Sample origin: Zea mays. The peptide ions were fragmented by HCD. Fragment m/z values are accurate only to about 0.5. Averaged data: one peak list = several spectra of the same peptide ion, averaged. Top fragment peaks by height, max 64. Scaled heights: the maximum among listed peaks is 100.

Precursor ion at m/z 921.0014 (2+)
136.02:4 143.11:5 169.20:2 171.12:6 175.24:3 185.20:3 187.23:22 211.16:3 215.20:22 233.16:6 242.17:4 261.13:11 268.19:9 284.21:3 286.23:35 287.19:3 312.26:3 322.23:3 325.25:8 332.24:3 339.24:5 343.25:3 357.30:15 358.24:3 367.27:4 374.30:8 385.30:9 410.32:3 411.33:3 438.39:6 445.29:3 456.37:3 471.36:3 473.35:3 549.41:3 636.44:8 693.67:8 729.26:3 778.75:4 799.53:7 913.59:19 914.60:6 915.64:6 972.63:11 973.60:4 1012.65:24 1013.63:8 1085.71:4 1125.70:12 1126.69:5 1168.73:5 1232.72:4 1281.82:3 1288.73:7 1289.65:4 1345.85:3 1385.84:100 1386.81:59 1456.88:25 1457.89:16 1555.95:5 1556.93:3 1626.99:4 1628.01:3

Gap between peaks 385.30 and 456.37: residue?
Measured gap 71.07 versus residue mass 71.04: a match to alanine (A).

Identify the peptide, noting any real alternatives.
TIAVAPYIVNYSGAVFR
Probability correct: 99%

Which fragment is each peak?
imm(Y) = 136.02, y1 = 175.24, a2 = 187.23, b2 = 215.20, b3-H2O = 268.19, b3 = 286.23, y2 = 322.23, a4 = 357.30, b4-H2O = 367.27, b4 = 385.30, b5-H2O = 438.39, b5 = 456.37, y5 = 549.41, y6 = 636.44, y12++ = 693.67, y14++ = 778.75, y7 = 799.53, y8 = 913.59, y8 iso1 = 914.60, y9 = 1012.65, y9 iso1 = 1013.63, y10 = 1125.70, y10 iso1 = 1126.69, y11 = 1288.73, y11 iso1 = 1289.65, y12 = 1385.84, y12 iso1 = 1386.81, y13 = 1456.88, y13 iso1 = 1457.89, y14 = 1555.95, y14 iso1 = 1556.93, y15 = 1626.99, y15 iso1 = 1628.01